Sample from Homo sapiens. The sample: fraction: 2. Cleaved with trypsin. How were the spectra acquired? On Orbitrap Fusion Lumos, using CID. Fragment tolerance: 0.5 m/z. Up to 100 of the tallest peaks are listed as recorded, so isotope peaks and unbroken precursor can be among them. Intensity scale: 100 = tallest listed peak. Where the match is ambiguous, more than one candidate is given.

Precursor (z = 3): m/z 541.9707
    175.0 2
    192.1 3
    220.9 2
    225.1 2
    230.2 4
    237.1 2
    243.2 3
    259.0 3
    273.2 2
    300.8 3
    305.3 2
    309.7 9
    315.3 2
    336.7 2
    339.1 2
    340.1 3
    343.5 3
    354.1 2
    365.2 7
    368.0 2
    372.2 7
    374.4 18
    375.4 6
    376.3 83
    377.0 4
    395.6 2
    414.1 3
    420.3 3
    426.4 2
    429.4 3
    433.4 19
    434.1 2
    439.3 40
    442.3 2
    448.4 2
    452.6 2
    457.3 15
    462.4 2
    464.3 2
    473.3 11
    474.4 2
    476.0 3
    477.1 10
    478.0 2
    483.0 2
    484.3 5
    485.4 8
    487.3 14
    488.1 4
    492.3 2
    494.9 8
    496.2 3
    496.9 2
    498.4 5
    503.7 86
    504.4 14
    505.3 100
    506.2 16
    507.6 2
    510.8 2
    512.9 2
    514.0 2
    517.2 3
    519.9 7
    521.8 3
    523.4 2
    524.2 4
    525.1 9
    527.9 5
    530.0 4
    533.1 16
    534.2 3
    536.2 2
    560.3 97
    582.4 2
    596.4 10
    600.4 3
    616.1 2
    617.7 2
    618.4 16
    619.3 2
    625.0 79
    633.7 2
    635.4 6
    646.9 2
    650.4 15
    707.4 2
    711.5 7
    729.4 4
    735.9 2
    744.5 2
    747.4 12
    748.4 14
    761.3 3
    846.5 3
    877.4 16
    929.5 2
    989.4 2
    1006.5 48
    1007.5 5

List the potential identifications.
{"(tmt)-SGFNLEELEK(tmt)": "99%"}

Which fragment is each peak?
y3^2+ 309.7
y4^2+ or b2 374.4
y1 376.3
b7-H2O^2+ 494.9
b7^2+ 503.7
y2 505.3
y2 13C 506.2
b8^2+ 560.3
y3-H2O 600.4
y3 618.4
y3 13C 619.3
b9^2+ 625.0
b4 635.4
y4-H2O 729.4
y4 747.4
b5 748.4
b6 877.4
b7 1006.5
b7 13C 1007.5